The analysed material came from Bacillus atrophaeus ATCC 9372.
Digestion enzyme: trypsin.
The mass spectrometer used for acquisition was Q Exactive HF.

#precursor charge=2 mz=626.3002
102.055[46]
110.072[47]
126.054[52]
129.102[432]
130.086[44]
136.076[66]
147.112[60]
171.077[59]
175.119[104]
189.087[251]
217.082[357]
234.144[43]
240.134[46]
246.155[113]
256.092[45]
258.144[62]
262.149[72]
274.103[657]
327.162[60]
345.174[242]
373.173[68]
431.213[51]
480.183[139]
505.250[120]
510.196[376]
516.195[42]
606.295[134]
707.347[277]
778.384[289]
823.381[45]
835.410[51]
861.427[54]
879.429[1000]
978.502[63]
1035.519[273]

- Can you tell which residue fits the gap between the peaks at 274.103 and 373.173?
  The gap is 99.070, which matches valine (V), residue mass 99.068.

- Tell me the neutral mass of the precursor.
  It is 1250.586 Da, since (m/z − 1.00728) × 2 gives that value.

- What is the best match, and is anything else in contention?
    SEGVTATTGWSR	0.99

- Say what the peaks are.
  102.055 = imm(E); 175.119 = y1; 189.087 = a2; 217.082 = b2; 240.134 = int. GVT-H2O; 256.092 = b3-H2O; 258.144 = int. GVT; 262.149 = y2; 274.103 = b3; 345.174 = y6-H2O(2+); 373.173 = b4; 431.213 = y8-H2O(2+); 505.250 = y4; 606.295 = y5; 707.347 = y6; 778.384 = y7; 861.427 = y8-H2O; 879.429 = y8; 978.502 = y9; 1035.519 = y10

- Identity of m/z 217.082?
  m/z 217.082 = b2; the first 2 residues (SE), charge 1+.

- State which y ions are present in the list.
  y1, y2, y4, y5, y6, y7, y8, y9 and y10.